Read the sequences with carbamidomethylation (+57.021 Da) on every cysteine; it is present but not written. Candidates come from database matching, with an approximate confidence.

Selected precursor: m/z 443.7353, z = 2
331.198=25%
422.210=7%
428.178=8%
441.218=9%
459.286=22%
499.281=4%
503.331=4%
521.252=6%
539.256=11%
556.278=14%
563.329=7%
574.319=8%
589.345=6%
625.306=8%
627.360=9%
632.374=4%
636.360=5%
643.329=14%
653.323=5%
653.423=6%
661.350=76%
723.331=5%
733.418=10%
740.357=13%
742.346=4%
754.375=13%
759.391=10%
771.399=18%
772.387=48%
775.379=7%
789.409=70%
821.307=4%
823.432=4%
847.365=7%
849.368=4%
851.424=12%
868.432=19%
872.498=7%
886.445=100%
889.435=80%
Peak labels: y6 (661.350) | y7 (789.409) | y7-NH3 (772.387) | y3 (331.198) | y4 (459.286) | y7-H2O (771.399) | b5 (556.278) | b7 (740.357) | b4 (428.178) | y5 (574.319) | b7-NH3 (723.331) | b6 (653.323)
Best candidate: PQSDKPSK
ID confidence: 0.99
Lower-ranked matches: none found
PTMs: none; Formula: C37H63N11O14; Theoretical neutral mass: 885.4556 Da; Error: +0.5 ppm; Share of listed intensity explained: 45%; Protein match: Actin-related protein 2/3 complex subunit 3 (Arpc3, Q9JM76); Protein positions: 151-158; Precursor neutral mass: 885.456 Da; Cleavage: one end was not made by the enzyme; Order taken from the database: none

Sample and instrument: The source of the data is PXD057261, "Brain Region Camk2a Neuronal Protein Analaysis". The specimen is from Mus musculus. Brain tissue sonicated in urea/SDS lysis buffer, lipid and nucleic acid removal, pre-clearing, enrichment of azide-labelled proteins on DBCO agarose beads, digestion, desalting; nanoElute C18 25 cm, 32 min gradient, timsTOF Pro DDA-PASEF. Enzyme: trypsin. Run on timsTOF Pro.